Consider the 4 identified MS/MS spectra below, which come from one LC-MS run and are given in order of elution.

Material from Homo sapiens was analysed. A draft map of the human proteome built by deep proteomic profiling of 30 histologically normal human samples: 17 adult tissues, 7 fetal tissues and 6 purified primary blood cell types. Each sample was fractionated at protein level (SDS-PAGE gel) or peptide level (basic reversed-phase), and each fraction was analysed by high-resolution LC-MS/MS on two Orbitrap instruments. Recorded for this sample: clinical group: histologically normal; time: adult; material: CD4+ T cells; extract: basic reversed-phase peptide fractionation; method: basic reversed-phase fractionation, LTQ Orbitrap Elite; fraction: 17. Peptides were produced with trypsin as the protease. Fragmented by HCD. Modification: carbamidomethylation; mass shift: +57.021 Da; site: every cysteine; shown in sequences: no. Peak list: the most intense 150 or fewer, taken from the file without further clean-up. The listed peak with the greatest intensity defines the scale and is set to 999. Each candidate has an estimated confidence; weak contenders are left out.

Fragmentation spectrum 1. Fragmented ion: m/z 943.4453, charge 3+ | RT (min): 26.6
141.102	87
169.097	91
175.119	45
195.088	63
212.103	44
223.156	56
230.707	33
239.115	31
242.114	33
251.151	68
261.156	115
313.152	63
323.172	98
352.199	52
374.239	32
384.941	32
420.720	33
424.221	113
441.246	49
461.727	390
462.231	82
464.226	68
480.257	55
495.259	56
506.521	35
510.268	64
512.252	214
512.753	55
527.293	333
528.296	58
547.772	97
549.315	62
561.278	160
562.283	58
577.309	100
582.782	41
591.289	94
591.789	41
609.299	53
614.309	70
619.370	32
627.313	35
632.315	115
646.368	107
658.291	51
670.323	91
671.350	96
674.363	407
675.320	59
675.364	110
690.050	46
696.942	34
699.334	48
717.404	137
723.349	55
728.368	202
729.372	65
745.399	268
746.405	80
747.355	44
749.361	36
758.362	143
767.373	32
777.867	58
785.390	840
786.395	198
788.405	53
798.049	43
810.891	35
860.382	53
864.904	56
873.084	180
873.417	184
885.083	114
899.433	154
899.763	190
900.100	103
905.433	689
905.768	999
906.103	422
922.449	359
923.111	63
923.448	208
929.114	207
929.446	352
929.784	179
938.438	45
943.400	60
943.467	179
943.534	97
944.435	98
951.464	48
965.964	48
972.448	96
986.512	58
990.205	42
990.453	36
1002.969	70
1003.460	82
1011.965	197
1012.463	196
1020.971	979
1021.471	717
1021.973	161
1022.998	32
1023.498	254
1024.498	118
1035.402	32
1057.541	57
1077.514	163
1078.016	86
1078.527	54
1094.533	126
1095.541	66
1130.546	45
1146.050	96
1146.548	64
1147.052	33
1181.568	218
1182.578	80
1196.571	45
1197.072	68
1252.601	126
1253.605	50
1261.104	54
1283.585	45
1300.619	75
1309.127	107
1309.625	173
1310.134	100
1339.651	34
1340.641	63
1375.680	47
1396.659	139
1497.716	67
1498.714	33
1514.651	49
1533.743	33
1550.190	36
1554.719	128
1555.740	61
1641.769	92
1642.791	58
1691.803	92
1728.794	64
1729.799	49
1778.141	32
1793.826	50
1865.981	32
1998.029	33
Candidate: (+43.01)-APPQTHLPSGASSGTGSASATHGGGSPPGTR, 99%
Share of listed intensity explained: 64%
Residues the ladder does not order: A1-P2, P3-Q4, S9-A11, G25-S26, P27-T30
Fragment ions:
- 175.12: y1
- 527.29: y5
- 671.35: y7
- 728.37: y8
- 785.39: y9
- 922.45: y10
- 461.73: y10 2+
- 1023.50: y11
- 512.25: y11 2+
- 1094.53: y12
- 547.77: y12 2+
- 1181.57: y13
- 591.29: y13 2+
- 1252.60: y14
- 1339.65: y15
- 670.32: y15 2+
- 1396.66: y16
- 1497.72: y17
- 749.36: y17 2+
- 1554.72: y18
- 777.87: y18 2+
- 1641.77: y19
- 1728.79: y20
- 864.90: y20 2+
- 972.45: y23 2+
- 1020.97: y24 2+
- 1077.51: y25 2+
- 1146.05: y26 2+
- 1196.57: y27 2+
- 1309.13: y29 2+
- 873.08: y29 3+
- 212.10: b2
- 675.32: b6
- 788.41: b7
- 510.27: y5-NH3
- 767.37: y9-H2O
- 905.43: y10-NH3
- 582.78: y13-NH3 2+
- 1011.97: y24-H2O 2+
- 1300.62: y29-NH3 2+
- 658.29: b6-NH3
- 195.09: int HG
- 223.16: int HL-CO
- 239.12: int TH
- 242.11: int PSG
- 251.15: int HL
- 313.15: int PSGA
- 323.17: int PPQ
- 352.20: int THL
- 424.22: int PPQT
- 464.23: int PQTH
- 480.26: int QTHL
- 561.28: int PPQTH
- 577.31: int PQTHL
- 674.36: int PPQTHL
- 462.23: y10 2+ isotope
- 512.75: y11 2+ isotope
- 528.30: y5 isotope
- 562.28: int PPQTH isotope
- 591.79: y13 2+ isotope
- 675.36: int PPQTHL isotope
- 729.37: y8 isotope
- 786.40: y9 isotope
- 873.42: y29 3+ isotope
- 923.45: y10 isotope
- 1012.46: y24-H2O 2+ isotope
- 1021.47: y24 2+ isotope
- 1021.97: y24 2+ 2nd isotope
- 1024.50: y11 isotope
- 1078.02: y25 2+ isotope
- 1078.53: y25 2+ 2nd isotope
- 1095.54: y12 isotope
- 1146.55: y26 2+ isotope
- 1147.05: y26 2+ 2nd isotope
- 1182.58: y13 isotope
- 1197.07: y27 2+ isotope
- 1253.61: y14 isotope
- 1309.63: y29 2+ isotope
- 1310.13: y29 2+ 2nd isotope
- 1498.71: y17 isotope
- 1729.80: y20 isotope

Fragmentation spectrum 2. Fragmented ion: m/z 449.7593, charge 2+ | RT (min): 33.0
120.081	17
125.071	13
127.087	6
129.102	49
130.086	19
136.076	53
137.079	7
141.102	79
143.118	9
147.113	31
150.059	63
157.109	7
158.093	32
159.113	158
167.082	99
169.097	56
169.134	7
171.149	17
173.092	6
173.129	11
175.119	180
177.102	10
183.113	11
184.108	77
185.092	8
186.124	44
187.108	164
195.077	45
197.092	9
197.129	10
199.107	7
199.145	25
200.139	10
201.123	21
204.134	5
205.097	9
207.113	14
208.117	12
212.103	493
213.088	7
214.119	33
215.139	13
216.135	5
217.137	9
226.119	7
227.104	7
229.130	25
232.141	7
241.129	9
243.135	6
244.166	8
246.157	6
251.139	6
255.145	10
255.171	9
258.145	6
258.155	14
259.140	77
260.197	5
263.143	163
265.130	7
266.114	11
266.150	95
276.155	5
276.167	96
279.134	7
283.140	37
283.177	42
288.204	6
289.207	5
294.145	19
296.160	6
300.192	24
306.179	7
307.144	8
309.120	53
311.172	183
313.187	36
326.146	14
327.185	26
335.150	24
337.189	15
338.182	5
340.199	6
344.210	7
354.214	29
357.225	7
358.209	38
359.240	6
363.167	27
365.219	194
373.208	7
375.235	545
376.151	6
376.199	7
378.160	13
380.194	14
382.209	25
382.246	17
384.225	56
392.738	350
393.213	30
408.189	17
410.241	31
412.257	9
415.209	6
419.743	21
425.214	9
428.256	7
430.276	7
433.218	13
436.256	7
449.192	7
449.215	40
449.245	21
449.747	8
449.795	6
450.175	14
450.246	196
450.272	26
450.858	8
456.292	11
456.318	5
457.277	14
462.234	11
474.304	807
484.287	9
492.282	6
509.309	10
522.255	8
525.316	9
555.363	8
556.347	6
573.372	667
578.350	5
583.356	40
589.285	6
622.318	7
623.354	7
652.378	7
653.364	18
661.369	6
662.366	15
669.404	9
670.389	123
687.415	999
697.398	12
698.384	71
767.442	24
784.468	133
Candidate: (+43.01)-APNVVVTR, 99%
Share of listed intensity explained: 67%
Residues the ladder does not order: none
Fragment ions:
- 175.12: y1
- 276.17: y2
- 375.24: y3
- 474.30: y4
- 573.37: y5
- 687.42: y6
- 344.21: y6 2+
- 784.47: y7
- 392.74: y7 2+
- 212.10: b2
- 326.15: b3
- 425.21: b4
- 623.35: b6
- 157.11: y1-H2O
- 158.09: y1-NH3
- 258.16: y2-H2O
- 259.14: y2-NH3
- 357.23: y3-H2O
- 358.21: y3-NH3
- 456.29: y4-H2O
- 457.28: y4-NH3
- 555.36: y5-H2O
- 556.35: y5-NH3
- 669.40: y6-H2O
- 670.39: y6-NH3
- 767.44: y7-NH3
- 384.23: y7-NH3 2+
- 309.12: b3-NH3
- 408.19: b4-NH3
- 184.11: a2
- 171.15: int VV-CO
- 173.13: int VT-CO
- 183.11: int VT-H2O
- 186.12: int NV-CO
- 199.15: int VV
- 201.12: int VT
- 214.12: int NV
- 300.19: int VVT
- 311.17: int PNV
- 313.19: int NVV
- 410.24: int PNVV
- 412.26: int NVVV
- 509.31: int PNVVV

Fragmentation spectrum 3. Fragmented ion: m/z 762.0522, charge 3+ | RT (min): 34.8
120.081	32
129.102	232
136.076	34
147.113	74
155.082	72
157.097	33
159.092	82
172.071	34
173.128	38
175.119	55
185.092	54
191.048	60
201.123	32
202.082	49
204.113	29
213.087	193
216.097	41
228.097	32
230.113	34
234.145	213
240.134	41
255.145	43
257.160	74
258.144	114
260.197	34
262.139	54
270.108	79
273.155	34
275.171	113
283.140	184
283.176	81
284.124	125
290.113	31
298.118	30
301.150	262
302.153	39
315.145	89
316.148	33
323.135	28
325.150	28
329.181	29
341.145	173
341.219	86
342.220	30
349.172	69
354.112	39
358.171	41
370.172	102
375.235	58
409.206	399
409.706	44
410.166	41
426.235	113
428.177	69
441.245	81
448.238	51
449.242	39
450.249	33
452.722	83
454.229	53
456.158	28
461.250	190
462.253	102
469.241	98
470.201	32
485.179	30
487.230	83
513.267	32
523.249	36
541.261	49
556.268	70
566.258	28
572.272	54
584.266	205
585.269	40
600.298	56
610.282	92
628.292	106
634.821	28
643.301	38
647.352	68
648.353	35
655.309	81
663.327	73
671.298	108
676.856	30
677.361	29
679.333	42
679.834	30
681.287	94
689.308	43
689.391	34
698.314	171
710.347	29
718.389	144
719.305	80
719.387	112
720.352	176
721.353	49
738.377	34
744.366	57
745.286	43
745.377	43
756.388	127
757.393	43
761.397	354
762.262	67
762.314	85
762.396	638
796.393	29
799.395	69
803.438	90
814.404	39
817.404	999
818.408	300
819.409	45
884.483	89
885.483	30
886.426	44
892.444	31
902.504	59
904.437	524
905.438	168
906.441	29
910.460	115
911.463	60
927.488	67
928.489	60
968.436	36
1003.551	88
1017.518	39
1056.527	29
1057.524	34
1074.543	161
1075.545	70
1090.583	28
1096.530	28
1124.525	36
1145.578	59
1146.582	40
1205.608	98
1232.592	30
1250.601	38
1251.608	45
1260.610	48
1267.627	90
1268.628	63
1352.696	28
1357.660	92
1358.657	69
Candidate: (+43.01)-KKPGDASSLPDAGLSPGSQVDSK, 99%
Share of listed intensity explained: 48%
Residues the ladder does not order: K1-S8, S18-Q19
Fragment ions:
- 147.11: y1
- 234.15: y2
- 349.17: y3
- 448.24: y4
- 663.33: y6
- 720.35: y7
- 817.40: y8
- 409.21: y8 2+
- 904.44: y9
- 452.72: y9 2+
- 1017.52: y10
- 1074.54: y11
- 1145.58: y12
- 1260.61: y13
- 1357.66: y14
- 679.33: y14 2+
- 814.40: b8
- 927.49: b9
- 1267.63: b13
- 129.10: y1-H2O
- 799.40: y8-H2O
- 886.43: y9-H2O
- 1056.53: y11-H2O
- 1057.52: y11-NH3
- 283.18: b2-NH3
- 710.35: b7-NH3
- 796.39: b8-H2O
- 910.46: b9-NH3
- 1250.60: b13-NH3
- 240.13: int GLS-H2O
- 258.14: int GLS
- 270.11: int PGD
- 284.12: int PDA
- 329.18: int AGLS
- 341.15: int PGDA
- 370.17: int PGSQ
- 428.18: int PGDAS
- 454.23: int PDAGL
- 469.24: int PGSQV
- 541.26: int PDAGLS
- 584.27: int PGSQVD
- 409.71: y8 2+ isotope
- 585.27: int PGSQVD isotope
- 679.83: y14 2+ isotope
- 721.35: y7 isotope
- 818.41: y8 isotope
- 819.41: y8 2nd isotope
- 905.44: y9 isotope
- 906.44: y9 2nd isotope
- 911.46: b9-NH3 isotope
- 928.49: b9 isotope
- 1075.55: y11 isotope
- 1146.58: y12 isotope
- 1251.61: b13-NH3 isotope
- 1268.63: b13 isotope
- 1358.66: y14 isotope

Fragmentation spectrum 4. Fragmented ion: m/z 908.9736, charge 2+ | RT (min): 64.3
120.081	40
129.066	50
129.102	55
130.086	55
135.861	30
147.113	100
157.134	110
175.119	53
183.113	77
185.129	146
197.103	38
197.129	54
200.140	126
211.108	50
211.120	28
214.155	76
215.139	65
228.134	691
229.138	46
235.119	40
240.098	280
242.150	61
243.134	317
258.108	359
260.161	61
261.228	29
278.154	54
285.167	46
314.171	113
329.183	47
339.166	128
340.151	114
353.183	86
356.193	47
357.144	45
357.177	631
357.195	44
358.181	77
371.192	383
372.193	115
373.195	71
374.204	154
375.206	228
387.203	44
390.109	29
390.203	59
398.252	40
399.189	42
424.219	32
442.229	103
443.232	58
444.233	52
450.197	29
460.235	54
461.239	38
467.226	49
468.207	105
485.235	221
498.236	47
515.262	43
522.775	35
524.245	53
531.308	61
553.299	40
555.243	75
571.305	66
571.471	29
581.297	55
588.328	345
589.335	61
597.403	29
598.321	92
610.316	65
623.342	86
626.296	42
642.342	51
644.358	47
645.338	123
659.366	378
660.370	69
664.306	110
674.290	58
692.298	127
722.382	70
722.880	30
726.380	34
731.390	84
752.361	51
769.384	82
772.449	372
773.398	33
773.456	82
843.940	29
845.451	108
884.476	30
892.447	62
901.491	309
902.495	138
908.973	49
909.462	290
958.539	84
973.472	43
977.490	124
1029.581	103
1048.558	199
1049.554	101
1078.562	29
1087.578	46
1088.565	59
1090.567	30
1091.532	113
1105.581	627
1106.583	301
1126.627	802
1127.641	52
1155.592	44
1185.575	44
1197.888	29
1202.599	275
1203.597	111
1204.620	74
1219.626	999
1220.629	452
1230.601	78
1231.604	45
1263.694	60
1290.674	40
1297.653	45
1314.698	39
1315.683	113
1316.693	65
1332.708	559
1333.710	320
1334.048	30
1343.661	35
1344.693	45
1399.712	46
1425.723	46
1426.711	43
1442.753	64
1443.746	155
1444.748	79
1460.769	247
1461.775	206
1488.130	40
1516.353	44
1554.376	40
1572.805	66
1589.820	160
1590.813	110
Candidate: (+43.01)-ALEQLNGFELAGRPMK, 99%
Share of listed intensity explained: 71%
Residues the ladder does not order: A1-L2
Fragment ions:
- 147.11: y1
- 278.15: y2
- 375.21: y3
- 531.31: y4
- 588.33: y5
- 659.37: y6
- 772.45: y7
- 901.49: y8
- 1048.56: y9
- 1105.58: y10
- 553.30: y10 2+
- 1219.63: y11
- 610.32: y11 2+
- 1332.71: y12
- 1460.77: y13
- 1589.82: y14
- 228.13: b2
- 357.18: b3
- 485.24: b4
- 598.32: b5
- 769.38: b7
- 129.10: y1-H2O
- 130.09: y1-NH3
- 357.20: y3-H2O
- 571.31: y5-NH3
- 642.34: y6-NH3
- 1087.58: y10-H2O
- 1088.57: y10-NH3
- 1202.60: y11-NH3
- 1314.70: y12-H2O
- 1315.68: y12-NH3
- 1443.75: y13-NH3
- 339.17: b3-H2O
- 467.23: b4-H2O
- 468.21: b4-NH3
- 581.30: b5-NH3
- 752.36: b7-NH3
- 1425.72: b13-NH3
- 200.14: a2
- 329.18: a3
- 908.97: parent 2+
- 129.07: int AG
- 157.13: int LA-CO
- 185.13: int LA
- 214.16: int QL-CO
- 215.14: int LE-CO
- 240.10: int EQ-H2O
- 242.15: int QL
- 243.13: int LE
- 258.11: int EQ
- 285.17: int AGR
- 314.17: int ELA
- 353.18: int LEQ-H2O
- 356.19: int QLN
- 371.19: int LEQ
- 372.19: int FEL-H2O
- 390.20: int FEL
- 398.25: int LAGR
- 461.24: int FELA
- 120.08: F immonium
- 229.14: b2 isotope
- 358.18: b3 isotope
- 589.34: y5 isotope
- 660.37: y6 isotope
- 773.46: y7 isotope
- 902.50: y8 isotope
- 1049.55: y9 isotope
- 1106.58: y10 isotope
- 1203.60: y11-NH3 isotope
- 1220.63: y11 isotope
- 1316.69: y12-NH3 isotope
- 1333.71: y12 isotope
- 1444.75: y13-NH3 isotope
- 1461.78: y13 isotope
- 1590.81: y14 isotope